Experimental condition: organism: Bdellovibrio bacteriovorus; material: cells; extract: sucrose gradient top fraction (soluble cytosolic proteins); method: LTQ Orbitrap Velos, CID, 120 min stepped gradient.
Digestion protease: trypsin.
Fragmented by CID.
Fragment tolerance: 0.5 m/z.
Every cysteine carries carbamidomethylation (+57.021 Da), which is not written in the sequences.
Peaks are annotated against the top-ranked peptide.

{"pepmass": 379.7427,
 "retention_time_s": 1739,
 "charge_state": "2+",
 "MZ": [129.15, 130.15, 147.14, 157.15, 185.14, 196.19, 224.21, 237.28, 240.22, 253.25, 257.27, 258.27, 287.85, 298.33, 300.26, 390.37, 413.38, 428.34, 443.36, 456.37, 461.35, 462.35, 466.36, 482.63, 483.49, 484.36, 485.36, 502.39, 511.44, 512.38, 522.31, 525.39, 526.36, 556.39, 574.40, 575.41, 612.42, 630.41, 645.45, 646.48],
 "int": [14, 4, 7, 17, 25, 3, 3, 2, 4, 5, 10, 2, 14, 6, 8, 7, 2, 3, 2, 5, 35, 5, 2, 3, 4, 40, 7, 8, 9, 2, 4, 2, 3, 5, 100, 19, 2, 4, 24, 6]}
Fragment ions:
147.14 y1
390.37 y3
461.35 y4
574.40 y5
287.85 y5^2
645.45 y6
185.14 b2
298.33 b3
484.36 b5
612.42 b6
129.15 y1-H2O
257.27 y2-H2O
443.36 y4-H2O
556.39 y5-H2O
466.36 b5-H2O
157.15 a2
456.37 a5
462.35 y4 isotope
485.36 b5 isotope
575.41 y5 isotope
646.48 y6 isotope
Candidate peptides: {"LALADKK": "very high, 99%"}
Chemical formula: C34H63N9O10 | Error: +1.4 ppm | Intensity explained: 83% | Backbone bonds with an ion: 6 of 6 | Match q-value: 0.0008 | Source protein: oxoglutarate dehydrogenase (succinyl-transferring) (sucA, Q6MJP2) | Protein's organism: Bdellovibrio bacteriovorus | Order not shown by the fragments: none